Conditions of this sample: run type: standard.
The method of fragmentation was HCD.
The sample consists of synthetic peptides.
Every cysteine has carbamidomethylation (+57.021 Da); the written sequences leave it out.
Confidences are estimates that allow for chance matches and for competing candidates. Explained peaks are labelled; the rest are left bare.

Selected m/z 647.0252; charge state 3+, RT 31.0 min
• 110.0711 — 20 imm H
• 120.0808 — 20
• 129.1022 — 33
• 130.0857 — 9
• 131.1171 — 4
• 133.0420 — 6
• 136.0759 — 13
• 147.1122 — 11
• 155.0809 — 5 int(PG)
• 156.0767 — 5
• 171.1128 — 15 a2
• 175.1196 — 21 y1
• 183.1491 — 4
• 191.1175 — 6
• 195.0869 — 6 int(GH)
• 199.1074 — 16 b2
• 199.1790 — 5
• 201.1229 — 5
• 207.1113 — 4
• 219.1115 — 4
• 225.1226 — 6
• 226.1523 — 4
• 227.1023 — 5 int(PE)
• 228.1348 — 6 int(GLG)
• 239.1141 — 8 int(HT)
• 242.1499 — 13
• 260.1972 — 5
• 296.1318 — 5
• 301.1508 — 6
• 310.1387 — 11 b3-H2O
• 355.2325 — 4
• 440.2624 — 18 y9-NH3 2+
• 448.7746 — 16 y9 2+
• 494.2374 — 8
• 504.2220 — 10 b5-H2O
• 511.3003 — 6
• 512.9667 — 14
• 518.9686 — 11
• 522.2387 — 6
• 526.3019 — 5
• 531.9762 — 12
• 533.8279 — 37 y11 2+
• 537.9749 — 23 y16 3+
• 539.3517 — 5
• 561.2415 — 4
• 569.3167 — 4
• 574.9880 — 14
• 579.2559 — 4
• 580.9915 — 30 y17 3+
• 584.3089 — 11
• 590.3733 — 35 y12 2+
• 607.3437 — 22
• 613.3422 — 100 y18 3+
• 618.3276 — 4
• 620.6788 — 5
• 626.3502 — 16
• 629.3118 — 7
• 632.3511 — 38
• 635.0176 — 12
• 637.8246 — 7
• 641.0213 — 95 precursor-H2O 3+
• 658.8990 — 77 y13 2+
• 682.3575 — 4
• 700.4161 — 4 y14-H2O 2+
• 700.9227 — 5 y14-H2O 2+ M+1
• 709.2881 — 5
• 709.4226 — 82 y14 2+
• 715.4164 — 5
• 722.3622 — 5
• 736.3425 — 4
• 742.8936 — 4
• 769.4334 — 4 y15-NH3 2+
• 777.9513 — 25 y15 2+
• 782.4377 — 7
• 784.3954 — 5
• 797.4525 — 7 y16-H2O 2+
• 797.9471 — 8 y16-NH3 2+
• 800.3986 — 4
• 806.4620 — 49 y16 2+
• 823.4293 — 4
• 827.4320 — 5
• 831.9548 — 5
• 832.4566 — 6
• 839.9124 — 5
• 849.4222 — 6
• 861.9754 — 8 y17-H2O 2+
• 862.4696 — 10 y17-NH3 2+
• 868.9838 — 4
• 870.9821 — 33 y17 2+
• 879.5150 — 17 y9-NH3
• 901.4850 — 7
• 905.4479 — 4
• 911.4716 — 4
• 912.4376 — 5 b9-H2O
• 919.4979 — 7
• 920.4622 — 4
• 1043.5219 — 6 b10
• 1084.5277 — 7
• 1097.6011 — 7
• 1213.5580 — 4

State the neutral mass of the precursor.
1938.054 Da = 3 × (m/z − 1.00728).

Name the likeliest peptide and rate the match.
TPEGHTHLGLPGARGLGLR
Probability: 0.99